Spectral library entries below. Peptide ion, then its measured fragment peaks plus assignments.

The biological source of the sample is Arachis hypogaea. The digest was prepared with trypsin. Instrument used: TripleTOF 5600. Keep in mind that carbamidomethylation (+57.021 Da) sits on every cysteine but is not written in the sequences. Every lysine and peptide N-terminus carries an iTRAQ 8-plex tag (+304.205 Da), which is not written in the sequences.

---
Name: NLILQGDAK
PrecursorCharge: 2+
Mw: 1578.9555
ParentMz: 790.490
msms:
  141.095: 3
  143.102: 6
  145.108: 5
  163.101: 3
  163.118: 4
  201.182: 13
  203.186: 5
  205.194: 6
  219.194: 9
  221.197: 4
  223.202: 3
  226.117: 5
  259.091: 3
  305.212: 8  # tag ion
  313.154: 3
  328.156: 3
  391.215: 4
  392.251: 7
  419.250: 13  # b1
  419.273: 3
  451.310: 12  # y1
  522.345: 7
  522.364: 5  # y2
  532.338: 12  # b2
  617.432: 3  # a3
  645.430: 18  # b3
  689.362: 11
  689.393: 4
  738.461: 6
  758.507: 5  # b4
  802.466: 7
  809.407: 3
  886.582: 5  # b5
  924.549: 4
  930.535: 7
  931.519: 6
  935.494: 5
  935.550: 3  # y6
  999.523: 3
  1017.529: 9
  1025.529: 3
  1025.612: 4
  1032.512: 3
  1032.579: 4
  1039.615: 4
  1040.554: 4
  1058.624: 5  # b7
  1126.599: 3
  1127.619: 6
  1161.731: 3  # y8
  1275.732: 9
  1275.766: 9
  1275.813: 3
  1334.726: 4
  1351.724: 7
  1351.733: 7
  1361.745: 4
  1562.942: 5
  1579.740: 7
  1579.869: 14
  1579.952: 100
  1580.787: 10
  1581.005: 9
  2205.283: 5
Match confidence: very strong, 99%